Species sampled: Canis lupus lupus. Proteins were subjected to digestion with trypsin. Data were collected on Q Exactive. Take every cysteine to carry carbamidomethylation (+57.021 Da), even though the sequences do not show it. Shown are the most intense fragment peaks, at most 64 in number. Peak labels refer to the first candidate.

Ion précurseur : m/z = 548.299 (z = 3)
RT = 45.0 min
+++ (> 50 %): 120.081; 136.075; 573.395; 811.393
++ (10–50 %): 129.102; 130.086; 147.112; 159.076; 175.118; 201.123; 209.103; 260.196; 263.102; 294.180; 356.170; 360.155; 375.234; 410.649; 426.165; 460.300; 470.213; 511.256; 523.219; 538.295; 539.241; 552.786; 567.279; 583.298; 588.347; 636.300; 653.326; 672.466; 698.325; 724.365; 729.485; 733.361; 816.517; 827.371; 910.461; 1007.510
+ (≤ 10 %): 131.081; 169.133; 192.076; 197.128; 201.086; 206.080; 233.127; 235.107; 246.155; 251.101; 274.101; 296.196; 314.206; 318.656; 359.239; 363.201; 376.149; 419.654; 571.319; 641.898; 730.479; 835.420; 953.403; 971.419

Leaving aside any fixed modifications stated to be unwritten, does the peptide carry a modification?
None.

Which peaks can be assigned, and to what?
147.112: y1 +K, 260.196: y2 +I, 573.395: y5 +LSL, 672.466: y6 +V, 729.485: y7 +G, 816.517: y8 +S, 209.103: b2 +AH, 356.170: b3 +F, 470.213: b4 +N, 583.298: b5 +L, 698.325: b6 +D, 827.371: b7 +E, 971.419: b9 +SG, 129.102: y1-H2O, 130.086: y1-NH3, 953.403: b9-H2O, 274.101: int. ESG, 296.196: int. LSL-H2O, 314.206: int. LSL, 120.081: imm. F

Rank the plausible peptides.
AHFNLDESGVLSLIK
Assignment confidence: 0.99
Also possible: nothing close